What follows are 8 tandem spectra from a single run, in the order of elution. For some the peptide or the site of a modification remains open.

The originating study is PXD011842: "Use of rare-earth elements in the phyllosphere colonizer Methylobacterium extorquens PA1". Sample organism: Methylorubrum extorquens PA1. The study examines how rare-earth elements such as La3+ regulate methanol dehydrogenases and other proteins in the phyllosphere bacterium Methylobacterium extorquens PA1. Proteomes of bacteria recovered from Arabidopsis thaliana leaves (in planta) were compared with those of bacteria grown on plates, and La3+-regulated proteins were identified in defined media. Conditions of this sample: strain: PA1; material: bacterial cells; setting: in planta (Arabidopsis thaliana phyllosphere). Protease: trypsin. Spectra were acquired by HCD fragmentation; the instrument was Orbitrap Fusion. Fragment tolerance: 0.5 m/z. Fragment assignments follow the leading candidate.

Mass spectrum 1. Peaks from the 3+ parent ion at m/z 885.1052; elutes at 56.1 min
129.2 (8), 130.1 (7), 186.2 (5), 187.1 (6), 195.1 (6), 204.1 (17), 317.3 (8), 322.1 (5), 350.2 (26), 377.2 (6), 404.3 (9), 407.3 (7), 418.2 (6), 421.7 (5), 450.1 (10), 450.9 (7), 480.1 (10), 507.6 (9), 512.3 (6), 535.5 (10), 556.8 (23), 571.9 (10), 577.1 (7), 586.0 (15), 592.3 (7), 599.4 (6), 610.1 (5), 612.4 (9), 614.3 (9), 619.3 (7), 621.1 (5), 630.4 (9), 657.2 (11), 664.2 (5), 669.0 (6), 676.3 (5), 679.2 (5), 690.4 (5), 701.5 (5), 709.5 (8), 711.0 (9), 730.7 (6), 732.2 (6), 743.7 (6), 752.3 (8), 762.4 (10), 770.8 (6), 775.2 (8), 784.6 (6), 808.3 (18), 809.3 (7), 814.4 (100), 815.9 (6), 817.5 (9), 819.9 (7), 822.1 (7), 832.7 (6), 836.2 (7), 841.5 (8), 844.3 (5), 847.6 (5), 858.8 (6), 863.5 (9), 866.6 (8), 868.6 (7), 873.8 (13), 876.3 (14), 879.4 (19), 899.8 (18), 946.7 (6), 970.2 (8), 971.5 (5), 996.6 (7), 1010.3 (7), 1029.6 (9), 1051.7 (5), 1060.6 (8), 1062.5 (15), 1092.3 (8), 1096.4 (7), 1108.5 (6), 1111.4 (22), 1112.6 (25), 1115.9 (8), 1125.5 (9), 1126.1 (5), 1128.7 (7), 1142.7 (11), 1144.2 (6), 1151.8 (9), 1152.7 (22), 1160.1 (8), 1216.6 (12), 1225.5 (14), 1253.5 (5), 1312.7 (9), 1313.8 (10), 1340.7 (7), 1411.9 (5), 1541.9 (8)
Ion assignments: y2-H2O = 186.2; y2-NH3 = 187.1; y2 = 204.1; y3 = 317.3; b3 = 350.2; y4 = 404.3; b4 = 407.3; b7^2 = 421.7; b9^2 or y9^2 = 507.6; b5 = 535.5; b11^2 = 586.0; b12-H2O^2 = 612.4; y6-NH3 = 614.3; y12^2 = 657.2; y7 = 762.4; y23^3 = 814.4; b10-NH3 = 1096.4; y10 = 1111.4; b21-H2O^2 = 1115.9; b21^2 = 1125.5; y11 = 1225.5; b24^2 = 1253.5; y12 = 1312.7; b13 = 1340.7; b15 = 1541.9
Best match: LVHGQC(cam)FATVGAVSNPDHMNISLGK selected as M+1
Confidence: strong, 85%
Calculated mass: 2651.2948 Da | Explained intensity: 35% | Cleavages seen: 14 of 24 | Organism: Methylorubrum extorquens

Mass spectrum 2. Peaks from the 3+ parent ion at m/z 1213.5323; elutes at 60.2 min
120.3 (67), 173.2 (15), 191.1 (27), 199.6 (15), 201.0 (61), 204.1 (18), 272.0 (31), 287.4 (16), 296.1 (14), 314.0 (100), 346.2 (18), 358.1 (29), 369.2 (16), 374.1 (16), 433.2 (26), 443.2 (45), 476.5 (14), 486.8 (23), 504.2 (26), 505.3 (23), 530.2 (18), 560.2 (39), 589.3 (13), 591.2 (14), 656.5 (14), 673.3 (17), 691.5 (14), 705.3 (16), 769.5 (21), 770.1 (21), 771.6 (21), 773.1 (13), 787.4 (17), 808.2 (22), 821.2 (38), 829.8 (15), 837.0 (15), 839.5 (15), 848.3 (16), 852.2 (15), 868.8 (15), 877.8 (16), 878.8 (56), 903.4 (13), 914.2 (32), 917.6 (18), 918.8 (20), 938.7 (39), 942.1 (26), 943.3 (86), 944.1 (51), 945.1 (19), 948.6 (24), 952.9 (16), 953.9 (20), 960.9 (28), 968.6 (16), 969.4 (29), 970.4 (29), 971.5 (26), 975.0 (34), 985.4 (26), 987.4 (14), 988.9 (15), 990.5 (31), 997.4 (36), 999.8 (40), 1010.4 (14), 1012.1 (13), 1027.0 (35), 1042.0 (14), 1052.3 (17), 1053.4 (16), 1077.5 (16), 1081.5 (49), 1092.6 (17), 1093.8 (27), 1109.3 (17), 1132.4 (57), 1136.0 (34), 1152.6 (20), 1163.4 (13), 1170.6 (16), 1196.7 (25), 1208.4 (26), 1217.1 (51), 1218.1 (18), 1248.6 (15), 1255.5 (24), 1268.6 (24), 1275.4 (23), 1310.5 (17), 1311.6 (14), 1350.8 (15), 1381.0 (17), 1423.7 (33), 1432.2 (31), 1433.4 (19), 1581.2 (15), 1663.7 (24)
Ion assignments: imm(F) = 120.3; b2 = 201.0; b3-H2O = 296.1; b3 = 314.0; y4 = 346.2; a5 = 504.2; y12^2 = 560.2; y10 or b19^2 = 917.6; y20^2 = 988.9; y23^2 = 1081.5; y34^3 = 1109.3; y24^2 = 1132.4; b23^2 = 1152.6; y36^3 = 1170.6; y26^2 = 1217.1; y13 = 1248.6; y30^2 = 1432.2
Best match: EALFAEDDEADAVTGGAATDEKPSESN(deam)NEAAADKAAG
Confidence: weak, 55%
Competing matches: EALFAEDDEADAVTGGAATDEKPSESNN(deam)EAAADKAAG [very weak, 20%]
These differ only in where the modification sits.

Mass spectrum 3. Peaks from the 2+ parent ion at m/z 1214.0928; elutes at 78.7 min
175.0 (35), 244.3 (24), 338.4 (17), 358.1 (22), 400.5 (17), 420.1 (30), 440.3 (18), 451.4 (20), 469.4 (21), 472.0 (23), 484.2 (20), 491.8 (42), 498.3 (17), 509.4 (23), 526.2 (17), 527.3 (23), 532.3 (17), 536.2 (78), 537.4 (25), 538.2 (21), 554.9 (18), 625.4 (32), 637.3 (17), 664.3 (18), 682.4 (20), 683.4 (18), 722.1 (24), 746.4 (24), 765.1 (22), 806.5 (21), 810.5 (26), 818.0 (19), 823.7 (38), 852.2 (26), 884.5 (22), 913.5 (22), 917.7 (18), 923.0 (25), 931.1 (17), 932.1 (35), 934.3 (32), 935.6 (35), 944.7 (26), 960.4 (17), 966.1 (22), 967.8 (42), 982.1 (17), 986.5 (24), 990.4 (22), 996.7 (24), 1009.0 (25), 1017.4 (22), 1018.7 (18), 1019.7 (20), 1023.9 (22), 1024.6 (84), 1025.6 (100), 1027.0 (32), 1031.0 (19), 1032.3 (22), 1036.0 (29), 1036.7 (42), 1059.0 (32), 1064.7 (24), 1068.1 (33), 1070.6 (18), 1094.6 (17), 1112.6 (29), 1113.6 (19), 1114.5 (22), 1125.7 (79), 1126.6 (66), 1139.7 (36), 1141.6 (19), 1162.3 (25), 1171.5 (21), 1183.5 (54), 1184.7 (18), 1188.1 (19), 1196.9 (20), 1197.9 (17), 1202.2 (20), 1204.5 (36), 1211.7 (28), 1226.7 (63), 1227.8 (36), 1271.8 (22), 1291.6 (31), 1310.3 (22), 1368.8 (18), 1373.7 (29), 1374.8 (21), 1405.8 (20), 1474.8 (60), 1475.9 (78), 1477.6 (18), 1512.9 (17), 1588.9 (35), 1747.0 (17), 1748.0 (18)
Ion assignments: y1 = 175.0; b4 = 358.1; y3 = 451.4; y5 = 625.4; b7-H2O = 664.3; b7 = 682.4; b10-H2O = 935.6; y10 = 1024.6; y11 = 1125.7; y11 13C = 1126.6; y12 = 1226.7; y12 13C = 1227.8; y13 = 1373.7; y13 13C = 1374.8; y14 = 1474.8
Best match: N(deam)GQGPVQGTITFTTPGGSTSSLYR
Confidence: moderate, 80%

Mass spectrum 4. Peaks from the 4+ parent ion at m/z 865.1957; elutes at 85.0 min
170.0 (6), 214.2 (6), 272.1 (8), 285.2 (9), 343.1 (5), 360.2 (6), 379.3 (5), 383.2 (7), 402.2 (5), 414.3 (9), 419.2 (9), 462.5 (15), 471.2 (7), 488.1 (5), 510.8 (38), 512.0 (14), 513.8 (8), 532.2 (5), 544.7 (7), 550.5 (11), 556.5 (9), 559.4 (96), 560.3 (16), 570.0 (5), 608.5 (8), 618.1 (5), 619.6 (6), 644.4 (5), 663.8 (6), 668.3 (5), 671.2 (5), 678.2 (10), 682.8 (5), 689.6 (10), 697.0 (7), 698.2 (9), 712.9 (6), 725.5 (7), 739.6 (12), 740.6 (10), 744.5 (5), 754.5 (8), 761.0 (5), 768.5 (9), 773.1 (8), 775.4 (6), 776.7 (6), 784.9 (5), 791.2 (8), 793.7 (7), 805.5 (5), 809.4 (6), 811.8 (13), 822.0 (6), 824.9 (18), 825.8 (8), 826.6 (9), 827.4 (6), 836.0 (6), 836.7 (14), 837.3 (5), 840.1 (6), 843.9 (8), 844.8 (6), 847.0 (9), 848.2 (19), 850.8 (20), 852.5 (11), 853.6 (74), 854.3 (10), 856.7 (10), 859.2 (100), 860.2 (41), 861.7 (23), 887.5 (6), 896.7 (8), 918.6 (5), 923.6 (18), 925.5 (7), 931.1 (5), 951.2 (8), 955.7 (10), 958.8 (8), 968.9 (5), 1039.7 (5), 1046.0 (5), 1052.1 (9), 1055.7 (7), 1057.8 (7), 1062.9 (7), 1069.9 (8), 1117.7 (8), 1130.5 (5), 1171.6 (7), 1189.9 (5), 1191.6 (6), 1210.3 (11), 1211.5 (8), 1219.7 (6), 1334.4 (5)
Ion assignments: b3 = 214.2; b4 = 285.2; b5 = 414.3; y9^2 = 462.5; y10^2 = 510.8; b7 = 556.5; y11^2 = 559.4; b8 = 671.2; y7 = 739.6; b9 or y22-H2O^3 = 768.5; y8-NH3 = 809.4; y8 = 826.6; y16^2 = 843.9; b18^2 = 850.8; y9 = 923.6; b12 = 1039.7; y20^2 = 1052.1; y11 = 1117.7
Best match: AAAAEAADPSALPAFLMTATRNPTPPPSPEAPVAR selected as M+1
Confidence: moderate, 75%

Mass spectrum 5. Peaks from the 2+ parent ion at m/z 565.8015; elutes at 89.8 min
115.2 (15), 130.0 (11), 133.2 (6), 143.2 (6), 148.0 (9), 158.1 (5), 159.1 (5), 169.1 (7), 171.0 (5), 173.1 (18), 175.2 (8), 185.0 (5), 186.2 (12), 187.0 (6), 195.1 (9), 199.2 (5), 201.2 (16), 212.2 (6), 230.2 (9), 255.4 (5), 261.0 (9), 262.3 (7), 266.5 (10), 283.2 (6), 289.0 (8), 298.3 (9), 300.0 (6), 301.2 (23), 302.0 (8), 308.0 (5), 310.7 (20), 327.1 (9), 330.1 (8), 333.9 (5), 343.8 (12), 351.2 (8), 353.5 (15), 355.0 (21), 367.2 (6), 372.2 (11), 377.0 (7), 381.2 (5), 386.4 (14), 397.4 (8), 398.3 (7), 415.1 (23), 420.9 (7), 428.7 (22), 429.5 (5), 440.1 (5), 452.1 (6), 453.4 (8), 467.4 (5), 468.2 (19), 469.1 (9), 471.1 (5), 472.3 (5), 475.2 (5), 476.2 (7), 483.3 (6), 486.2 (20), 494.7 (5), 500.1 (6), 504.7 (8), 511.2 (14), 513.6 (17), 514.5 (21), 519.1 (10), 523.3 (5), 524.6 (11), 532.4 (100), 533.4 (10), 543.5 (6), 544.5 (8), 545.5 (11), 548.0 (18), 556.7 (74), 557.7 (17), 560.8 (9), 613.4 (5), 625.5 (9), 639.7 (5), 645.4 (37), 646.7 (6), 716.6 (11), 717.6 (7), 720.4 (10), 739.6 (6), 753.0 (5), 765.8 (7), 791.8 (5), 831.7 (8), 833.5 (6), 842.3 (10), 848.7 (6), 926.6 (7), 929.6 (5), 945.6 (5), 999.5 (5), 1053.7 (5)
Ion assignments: b1 = 115.2; y1 = 175.2; b2 = 186.2; b3-NH3 = 283.2; b4 = 415.1; b5-H2O = 468.2; b5 = 486.2; y4 = 532.4; y4 13C = 533.4; p-H2O^2 = 556.7; y5 = 645.4; y6 = 716.6; y7 = 831.7; y8 = 945.6; y9-NH3 = 999.5
Best match: (carb)-AANDALPFLR
Confidence: moderate, 75%

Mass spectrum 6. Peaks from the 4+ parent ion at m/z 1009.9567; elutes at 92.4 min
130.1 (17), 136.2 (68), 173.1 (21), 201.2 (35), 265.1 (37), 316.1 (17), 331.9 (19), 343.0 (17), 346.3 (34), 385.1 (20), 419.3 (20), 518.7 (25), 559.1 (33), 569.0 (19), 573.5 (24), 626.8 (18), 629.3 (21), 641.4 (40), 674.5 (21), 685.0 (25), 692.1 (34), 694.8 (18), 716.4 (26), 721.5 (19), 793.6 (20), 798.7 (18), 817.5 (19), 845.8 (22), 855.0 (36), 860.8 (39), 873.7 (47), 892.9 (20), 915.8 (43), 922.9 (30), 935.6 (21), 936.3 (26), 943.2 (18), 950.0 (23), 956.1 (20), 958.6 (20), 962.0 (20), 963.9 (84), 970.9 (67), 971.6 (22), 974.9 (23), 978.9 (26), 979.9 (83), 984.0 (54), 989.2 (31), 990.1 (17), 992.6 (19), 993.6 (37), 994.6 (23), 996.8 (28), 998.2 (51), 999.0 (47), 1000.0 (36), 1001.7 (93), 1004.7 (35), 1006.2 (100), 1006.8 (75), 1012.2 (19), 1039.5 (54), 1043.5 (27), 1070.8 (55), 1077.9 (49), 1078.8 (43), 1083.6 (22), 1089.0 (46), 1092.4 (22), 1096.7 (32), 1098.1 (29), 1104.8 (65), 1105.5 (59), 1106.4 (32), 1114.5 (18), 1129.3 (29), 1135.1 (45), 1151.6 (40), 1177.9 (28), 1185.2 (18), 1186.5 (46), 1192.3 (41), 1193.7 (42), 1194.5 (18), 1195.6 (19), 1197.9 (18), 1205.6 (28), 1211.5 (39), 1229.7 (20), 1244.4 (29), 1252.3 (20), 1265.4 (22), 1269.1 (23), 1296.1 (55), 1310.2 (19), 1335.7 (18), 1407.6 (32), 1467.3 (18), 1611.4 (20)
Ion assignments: no ion series assigned
Best match: not identified

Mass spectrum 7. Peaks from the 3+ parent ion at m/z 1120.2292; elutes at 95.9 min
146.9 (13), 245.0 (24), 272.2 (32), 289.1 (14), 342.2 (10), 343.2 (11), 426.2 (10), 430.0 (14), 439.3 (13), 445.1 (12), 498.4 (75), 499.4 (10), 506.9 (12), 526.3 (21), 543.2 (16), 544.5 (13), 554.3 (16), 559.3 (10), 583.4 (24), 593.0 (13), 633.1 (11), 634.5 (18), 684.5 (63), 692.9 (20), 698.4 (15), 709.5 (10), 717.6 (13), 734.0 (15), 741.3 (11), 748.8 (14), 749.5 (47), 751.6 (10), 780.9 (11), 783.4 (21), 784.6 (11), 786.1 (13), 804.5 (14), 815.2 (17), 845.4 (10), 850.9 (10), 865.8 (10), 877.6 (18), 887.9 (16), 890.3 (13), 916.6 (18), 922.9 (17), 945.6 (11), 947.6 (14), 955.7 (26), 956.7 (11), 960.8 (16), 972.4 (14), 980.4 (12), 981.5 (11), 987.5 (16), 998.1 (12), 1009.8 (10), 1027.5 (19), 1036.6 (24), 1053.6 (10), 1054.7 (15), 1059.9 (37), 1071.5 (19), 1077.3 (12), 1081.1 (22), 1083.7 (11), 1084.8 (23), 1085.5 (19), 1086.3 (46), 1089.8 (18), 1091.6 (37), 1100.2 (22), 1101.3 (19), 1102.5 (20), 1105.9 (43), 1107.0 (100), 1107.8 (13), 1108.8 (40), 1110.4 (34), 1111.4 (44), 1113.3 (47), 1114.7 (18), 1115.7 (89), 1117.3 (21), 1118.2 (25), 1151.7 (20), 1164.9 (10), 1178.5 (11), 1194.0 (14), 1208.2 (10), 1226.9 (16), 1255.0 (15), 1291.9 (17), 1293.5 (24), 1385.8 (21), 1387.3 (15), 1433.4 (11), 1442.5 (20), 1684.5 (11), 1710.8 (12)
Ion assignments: y2 = 272.2; y4 = 498.4; y4 13C = 499.4; b6 = 583.4; y6 = 684.5; b7 = 698.4; y14^2 = 749.5; y7 = 783.4; y7 13C = 784.6; b17^2 = 865.8; y9 = 955.7; y9 13C = 956.7; b10 = 1036.6; y10 = 1054.7
Best match: ATPSLLDPIQVEAYGSSMPM(ox)AQVATVSVPEPR selected as M+1
Confidence: weak, 60%
Competing matches: ATPSLLDPIQVEAYGSSM(ox)PMAQVATVSVPEPR selected as M+1 [very weak, 25%]
These differ only in where the modification sits.
Organism: Methylorubrum extorquens

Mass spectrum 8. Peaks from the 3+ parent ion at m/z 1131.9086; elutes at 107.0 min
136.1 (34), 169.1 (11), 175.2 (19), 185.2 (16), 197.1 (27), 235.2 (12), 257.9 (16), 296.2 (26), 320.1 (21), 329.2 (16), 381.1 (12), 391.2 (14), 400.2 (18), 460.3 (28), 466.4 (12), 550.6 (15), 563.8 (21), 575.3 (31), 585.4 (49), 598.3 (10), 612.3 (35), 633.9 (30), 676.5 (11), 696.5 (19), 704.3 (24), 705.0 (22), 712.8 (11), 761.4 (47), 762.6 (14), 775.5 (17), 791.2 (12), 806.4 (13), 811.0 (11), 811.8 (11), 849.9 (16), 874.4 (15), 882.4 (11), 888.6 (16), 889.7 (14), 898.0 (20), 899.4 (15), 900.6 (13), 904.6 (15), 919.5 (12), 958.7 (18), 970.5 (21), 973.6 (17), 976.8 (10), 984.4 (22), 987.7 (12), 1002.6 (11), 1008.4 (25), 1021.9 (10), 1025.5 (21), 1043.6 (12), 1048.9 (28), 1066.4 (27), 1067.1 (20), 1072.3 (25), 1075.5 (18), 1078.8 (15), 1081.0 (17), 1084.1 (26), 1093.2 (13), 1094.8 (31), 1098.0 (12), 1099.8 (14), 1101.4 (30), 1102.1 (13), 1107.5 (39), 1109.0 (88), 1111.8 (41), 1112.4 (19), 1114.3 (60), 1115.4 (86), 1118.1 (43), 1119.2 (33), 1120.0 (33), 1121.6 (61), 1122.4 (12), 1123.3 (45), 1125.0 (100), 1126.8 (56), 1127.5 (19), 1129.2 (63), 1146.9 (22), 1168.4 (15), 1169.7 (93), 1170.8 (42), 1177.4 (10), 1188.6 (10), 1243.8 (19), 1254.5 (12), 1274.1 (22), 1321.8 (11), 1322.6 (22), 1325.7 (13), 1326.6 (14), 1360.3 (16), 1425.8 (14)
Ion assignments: imm(Y) = 136.1; y1 = 175.2; a2 = 185.2; y4 = 460.3; y5 = 575.3; y11^2 = 585.4; b6 = 612.3; y6 = 704.3; y7 = 761.4; b7 = 775.5; y8 = 874.4; b8 = 888.6; y9 = 973.6; y11 = 1169.7; y11 13C = 1170.8; b11 = 1188.6; y13 = 1325.7
Best match: VLPC(cam)AAYLDGQYGIDGLYVGVPVVIGEN(deam)GVER
Confidence: very strong, 98%
Calculated mass: 3392.6962 Da | Explained intensity: 21% | Cleavages seen: 13 of 31 | Organism: Methylorubrum extorquens